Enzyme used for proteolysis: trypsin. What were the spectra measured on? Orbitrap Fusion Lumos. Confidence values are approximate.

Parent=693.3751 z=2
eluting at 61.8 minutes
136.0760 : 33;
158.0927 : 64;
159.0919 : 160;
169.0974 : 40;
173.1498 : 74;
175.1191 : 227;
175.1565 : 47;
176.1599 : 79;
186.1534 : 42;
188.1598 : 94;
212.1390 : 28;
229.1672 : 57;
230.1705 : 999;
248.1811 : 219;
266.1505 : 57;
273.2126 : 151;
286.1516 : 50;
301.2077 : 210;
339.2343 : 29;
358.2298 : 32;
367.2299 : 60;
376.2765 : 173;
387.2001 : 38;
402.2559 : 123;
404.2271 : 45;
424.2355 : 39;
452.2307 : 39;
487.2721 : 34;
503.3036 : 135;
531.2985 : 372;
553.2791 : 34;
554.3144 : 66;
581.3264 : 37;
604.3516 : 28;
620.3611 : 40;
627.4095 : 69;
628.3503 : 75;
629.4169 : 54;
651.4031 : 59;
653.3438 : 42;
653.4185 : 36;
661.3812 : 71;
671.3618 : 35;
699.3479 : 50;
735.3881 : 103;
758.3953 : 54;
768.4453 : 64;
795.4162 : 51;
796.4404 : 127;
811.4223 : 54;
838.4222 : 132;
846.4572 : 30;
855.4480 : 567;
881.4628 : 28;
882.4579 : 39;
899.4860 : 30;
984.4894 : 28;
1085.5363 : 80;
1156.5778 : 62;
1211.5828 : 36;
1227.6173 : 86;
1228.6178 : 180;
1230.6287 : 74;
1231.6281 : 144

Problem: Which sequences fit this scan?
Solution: [TMT6plex]-ATEPPAWTGAR - very strong, 99%

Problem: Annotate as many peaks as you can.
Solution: 158.0927: y1-NH3 | 159.0919: imm(W) | 169.0974: int. PA | 175.1191: y1 | 230.1705: intact tag | 266.1505: int. PPA | 273.2126: a1 | 286.1516: y3-NH3 | 301.2077: b1 | 387.2001: y4-NH3 | 402.2559: b2 | 404.2271: y4 | 452.2307: int. PPAW | 503.3036: a3 | 531.2985: b3 | 553.2791: int. PPAWT | 628.3503: b4 | 758.3953: y7 | 768.4453: a6 | 796.4404: b6 | 838.4222: y8-NH3 | 855.4480: y8 | 984.4894: y9 | 1085.5363: y10